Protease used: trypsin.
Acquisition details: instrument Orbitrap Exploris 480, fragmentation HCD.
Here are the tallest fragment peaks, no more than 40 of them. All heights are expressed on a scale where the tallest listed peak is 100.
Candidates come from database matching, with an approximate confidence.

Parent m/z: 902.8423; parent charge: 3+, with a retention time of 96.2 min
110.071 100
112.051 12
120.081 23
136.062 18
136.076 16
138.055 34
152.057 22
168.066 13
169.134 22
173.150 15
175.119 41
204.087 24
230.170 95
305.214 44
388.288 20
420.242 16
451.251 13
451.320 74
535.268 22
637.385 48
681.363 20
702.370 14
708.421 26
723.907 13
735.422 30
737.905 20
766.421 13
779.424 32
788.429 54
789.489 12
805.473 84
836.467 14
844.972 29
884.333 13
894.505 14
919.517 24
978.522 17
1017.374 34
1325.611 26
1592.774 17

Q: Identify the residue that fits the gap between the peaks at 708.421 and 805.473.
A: Subtraction gives 97.052, which matches the residue mass of proline (P) (97.053).

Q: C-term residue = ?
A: K, lysine.

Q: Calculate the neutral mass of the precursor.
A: (m/z − 1.00728) × 3 = 2705.505 Da.

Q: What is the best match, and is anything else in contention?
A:
1) (+304.21)-DDSGK(+304.21)YSLTLVNPAGEK(+304.21) (almost certain, 99%)

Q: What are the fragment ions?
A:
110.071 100 ?
112.051 12 ?
120.081 23 ?
136.062 18 ?
136.076 16 Y immonium
138.055 34 ?
152.057 22 ?
168.066 13 ?
169.134 22 ?
173.150 15 ?
175.119 41 ?
204.087 24 ?
230.170 95 ?
305.214 44 cleaved tag
388.288 20 ?
420.242 16 b1
451.251 13 ?
451.320 74 y1
535.268 22 b2
637.385 48 y3
681.363 20 b7²⁺
702.370 14 ?
708.421 26 y4
723.907 13 ?
735.422 30 ?
737.905 20 b8²⁺
766.421 13 ?
779.424 32 b9-H2O²⁺
788.429 54 b9²⁺
789.489 12 ?
805.473 84 y5
836.467 14 ?
844.972 29 b10²⁺
884.333 13 ?
894.505 14 b11²⁺
919.517 24 y6
978.522 17 ?
1017.374 34 ?
1325.611 26 ?
1592.774 17 ?

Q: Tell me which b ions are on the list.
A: b1, b2, b7, b8, b9, b10 and b11.

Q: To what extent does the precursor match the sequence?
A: By calculation the m/z is 902.8425, which means an error of -0.2 ppm.